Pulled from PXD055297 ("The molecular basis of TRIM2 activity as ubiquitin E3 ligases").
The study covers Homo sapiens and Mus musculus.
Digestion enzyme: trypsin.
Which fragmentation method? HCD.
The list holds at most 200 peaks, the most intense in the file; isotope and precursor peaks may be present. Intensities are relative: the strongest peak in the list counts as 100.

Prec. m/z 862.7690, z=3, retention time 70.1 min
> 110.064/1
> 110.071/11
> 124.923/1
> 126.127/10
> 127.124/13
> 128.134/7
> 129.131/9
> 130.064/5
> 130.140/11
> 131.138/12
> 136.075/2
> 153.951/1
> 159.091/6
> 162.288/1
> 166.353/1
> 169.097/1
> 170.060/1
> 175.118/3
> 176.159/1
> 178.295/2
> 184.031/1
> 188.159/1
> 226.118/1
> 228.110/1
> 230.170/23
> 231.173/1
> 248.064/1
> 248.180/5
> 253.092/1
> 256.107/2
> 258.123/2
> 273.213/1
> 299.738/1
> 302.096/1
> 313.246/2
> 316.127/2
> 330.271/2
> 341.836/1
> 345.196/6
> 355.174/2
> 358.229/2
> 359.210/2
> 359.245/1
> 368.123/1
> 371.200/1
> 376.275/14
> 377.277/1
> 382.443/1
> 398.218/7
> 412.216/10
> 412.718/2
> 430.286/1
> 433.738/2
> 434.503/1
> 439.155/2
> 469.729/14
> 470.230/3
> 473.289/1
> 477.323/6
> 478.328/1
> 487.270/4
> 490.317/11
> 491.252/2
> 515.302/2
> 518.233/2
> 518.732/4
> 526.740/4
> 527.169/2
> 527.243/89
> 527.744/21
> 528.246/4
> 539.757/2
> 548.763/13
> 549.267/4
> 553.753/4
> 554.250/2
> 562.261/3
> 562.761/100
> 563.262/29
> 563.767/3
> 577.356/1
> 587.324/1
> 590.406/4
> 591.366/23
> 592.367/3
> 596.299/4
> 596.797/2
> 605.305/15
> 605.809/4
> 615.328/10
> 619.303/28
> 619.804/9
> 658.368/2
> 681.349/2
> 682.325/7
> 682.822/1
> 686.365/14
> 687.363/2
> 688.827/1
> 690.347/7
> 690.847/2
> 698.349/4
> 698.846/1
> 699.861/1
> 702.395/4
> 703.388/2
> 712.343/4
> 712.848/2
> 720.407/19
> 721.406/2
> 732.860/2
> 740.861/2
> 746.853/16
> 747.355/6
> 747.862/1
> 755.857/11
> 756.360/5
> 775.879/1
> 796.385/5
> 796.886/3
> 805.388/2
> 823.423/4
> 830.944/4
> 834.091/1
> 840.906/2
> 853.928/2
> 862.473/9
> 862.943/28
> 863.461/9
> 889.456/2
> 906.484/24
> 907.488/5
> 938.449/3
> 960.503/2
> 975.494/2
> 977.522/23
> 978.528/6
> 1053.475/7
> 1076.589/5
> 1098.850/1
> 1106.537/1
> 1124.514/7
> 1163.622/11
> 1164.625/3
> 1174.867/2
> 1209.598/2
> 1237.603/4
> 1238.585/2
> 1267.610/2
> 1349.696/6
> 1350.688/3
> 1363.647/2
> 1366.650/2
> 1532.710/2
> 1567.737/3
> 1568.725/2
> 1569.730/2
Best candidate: [+229.1629]-QEQAHDDAIWSVAWETNK[+229.1629]
Match confidence: 0.99
Runners-up: none in contention
Molecular formula: C109[13C]8H174N28[15N]2O36 | Monoisotopic mass: 2585.2916 Da | Bond coverage: 17 of 17 | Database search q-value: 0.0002 | Protein match: Superkiller complex protein 8 (Skic8, Q9ERF3) | Precursor neutral mass: 2585.285 Da | Residues the ladder does not order: none
Fragment annotation:
ion	m/z
Imm-H	110.071
reporter ion	126.127
reporter ion	127.124
reporter ion	128.134
reporter ion	129.131
reporter ion	130.140
reporter ion	131.138
Imm-W	159.091
whole tag	230.170
whole tag isotope	231.173
internal HD	253.092
internal AW	258.123
internal DDA	302.096
internal WE	316.127
b_1	358.229
y_1-NH3	359.245
y_1	376.275
y_1 isotope	377.277
b_5++	412.216
b_5++ isotope	412.718
internal AHDD	439.155
b_6++	469.729
b_6++ isotope	470.230
y_2-NH3	473.289
b_2	487.270
y_2	490.317
b_7-H2O++	518.233
b_7-NH3++	518.732
b_7++	527.243
b_7++ isotope	527.744
b_7++ 2nd isotope	528.246
b_8-H2O++	553.753
b_8-H2O++ isotope	554.250
b_8++	562.761
b_8++ isotope	563.262
b_8++ 2nd isotope	563.767
y_3	591.366
y_3 isotope	592.367
b_3	615.328
b_9++	619.303
b_9++ isotope	619.804
a_4	658.368
b_4	686.365
b_4 isotope	687.363
y_4-H2O	702.395
b_10++	712.343
b_10++ isotope	712.848
y_4	720.407
y_4 isotope	721.406
b_11-H2O++	746.853
b_11-H2O++ isotope	747.355
b_11-H2O++ 2nd isotope	747.862
b_11++	755.857
b_11++ isotope	756.360
b_12-H2O++	796.385
b_12-H2O++ isotope	796.886
b_12++	805.388
b_5	823.423
b_13++	840.906
y_5-NH3	889.456
y_5	906.484
y_5 isotope	907.488
b_6	938.449
y_6-NH3	960.503
y_6	977.522
y_6 isotope	978.528
b_7	1053.475
y_7	1076.589
b_8	1124.514
y_8	1163.622
y_8 isotope	1164.625
a_9	1209.598
b_9	1237.603
y_9	1349.696